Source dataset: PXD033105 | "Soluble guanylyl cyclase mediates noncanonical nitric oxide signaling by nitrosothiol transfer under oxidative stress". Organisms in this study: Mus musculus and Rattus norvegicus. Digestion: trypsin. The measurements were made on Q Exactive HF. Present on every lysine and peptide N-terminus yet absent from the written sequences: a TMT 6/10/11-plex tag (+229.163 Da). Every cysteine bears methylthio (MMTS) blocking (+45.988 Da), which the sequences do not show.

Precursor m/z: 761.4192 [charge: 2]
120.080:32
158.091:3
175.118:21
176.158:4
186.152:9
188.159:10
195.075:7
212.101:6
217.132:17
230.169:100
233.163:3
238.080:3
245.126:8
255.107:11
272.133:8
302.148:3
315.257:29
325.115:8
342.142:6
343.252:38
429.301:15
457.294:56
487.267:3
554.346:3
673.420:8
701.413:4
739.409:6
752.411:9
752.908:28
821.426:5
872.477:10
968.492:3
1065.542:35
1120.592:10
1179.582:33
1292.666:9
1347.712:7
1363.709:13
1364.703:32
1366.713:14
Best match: LNPFGNTFLNR, probability 99%
PTMs: only the fixed ones
Calculated mass: 1520.8303 Da
Share of listed intensity explained: 78%
Backbone bonds with an ion: 7 of 10
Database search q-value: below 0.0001
Stretches of unproven order: G5-N6, T7-F8, L9-N10
Matched peaks:
- 175.118: y1
- 821.426: y7
- 968.492: y8
- 1065.542: y9
- 1179.582: y10
- 343.252: b1
- 457.294: b2
- 554.346: b3
- 701.413: b4
- 872.477: b6
- 1120.592: b8
- 1347.712: b10
- 158.091: y1-17
- 272.133: y2-17
- 315.257: a1
- 429.301: a2
- 673.420: a4
- 752.411: p-18^2
- 752.908: p-17^2
- 212.101: int NP
- 217.132: int PF-28
- 245.126: int PF
- 302.148: int PFG
- 120.080: imm. F
- 230.169: tag ion